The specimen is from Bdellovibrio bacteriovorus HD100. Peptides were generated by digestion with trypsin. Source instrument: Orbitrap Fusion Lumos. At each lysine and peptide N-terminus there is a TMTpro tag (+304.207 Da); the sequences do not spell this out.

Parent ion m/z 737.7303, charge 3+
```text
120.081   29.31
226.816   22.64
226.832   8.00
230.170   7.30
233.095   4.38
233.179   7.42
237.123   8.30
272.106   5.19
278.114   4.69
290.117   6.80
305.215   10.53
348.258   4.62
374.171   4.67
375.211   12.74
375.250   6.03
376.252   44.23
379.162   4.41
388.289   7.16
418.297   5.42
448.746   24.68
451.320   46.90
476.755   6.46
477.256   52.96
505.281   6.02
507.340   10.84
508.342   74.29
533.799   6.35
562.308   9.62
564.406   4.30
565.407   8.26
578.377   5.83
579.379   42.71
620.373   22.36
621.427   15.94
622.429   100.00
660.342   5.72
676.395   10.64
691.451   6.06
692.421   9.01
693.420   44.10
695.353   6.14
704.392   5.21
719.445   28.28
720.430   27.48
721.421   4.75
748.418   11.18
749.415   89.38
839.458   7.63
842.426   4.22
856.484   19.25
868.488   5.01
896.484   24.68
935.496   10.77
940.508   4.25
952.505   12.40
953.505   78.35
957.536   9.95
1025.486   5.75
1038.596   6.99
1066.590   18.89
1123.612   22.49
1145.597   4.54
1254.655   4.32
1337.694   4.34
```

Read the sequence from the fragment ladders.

For the precursor at m/z 737.7303 in charge state 3+, the neutral mass is 2210.169 Da.

y ladder from the C-terminus, baseline water + proton = 19.018:
y1 451.320: +432.302 = K(+304.21)
y2 508.342: +57.022 = G
y3 579.379: +71.037 = A
y4 693.420: +114.041 = N
y5 856.484: +163.064 = Y
y6 957.536: +101.052 = T
y8 1145.597: +188.061 = possibly G + M, or S + T (order not shown)
From the last y ion up to MH+: 1065.58 = residues not identified by this step

In the b series, reading runs from the N-terminus and begins at a proton (1.007):
b1 376.252: +375.245 = A with the terminal +304.21
b3 620.373: +244.121 = possibly F + P, or L/I + M (order not shown)
b4 749.415: +129.042 = E
b5 896.484: +147.069 = F
b6 953.505: +57.021 = G
b7 1066.590: +113.085 = L/I
b8 1123.612: +57.022 = G
b9 1254.655: +131.043 = M

That gives A(244.121 Da)EFGLGMTYNAGK; these steps do not settle the rest. Each L may be isoleucine.

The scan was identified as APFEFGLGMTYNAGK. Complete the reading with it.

244.121 Da is PF, whose residues add up to 244.121.
The peptide's calculated mass is 2210.169 Da.

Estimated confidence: 99%
Peaks accounted for: 120.081: immonium F, 233.095: int(MT), 272.106: int(GMT-H2O), 278.114: int(YN), 290.117: int(GMT), 305.215: tag ion, 348.258: a1, 374.171: int(PFE), 376.252: b1, 379.162: int(TYN), 451.320: y1, 508.342: y2, 579.379: y3, 620.373: b3, 676.395: y4-NH3, 693.420: y4, 721.421: a4, 749.415: b4, 839.458: y5-NH3, 856.484: y5, 868.488: a5, 896.484: b5, 935.496: b6-H2O, 940.508: y6-NH3, 953.505: b6, 957.536: y6, 1038.596: a7, 1066.590: b7, 1123.612: b8, 1145.597: y8, 1254.655: b9, 1337.694: b10-H2O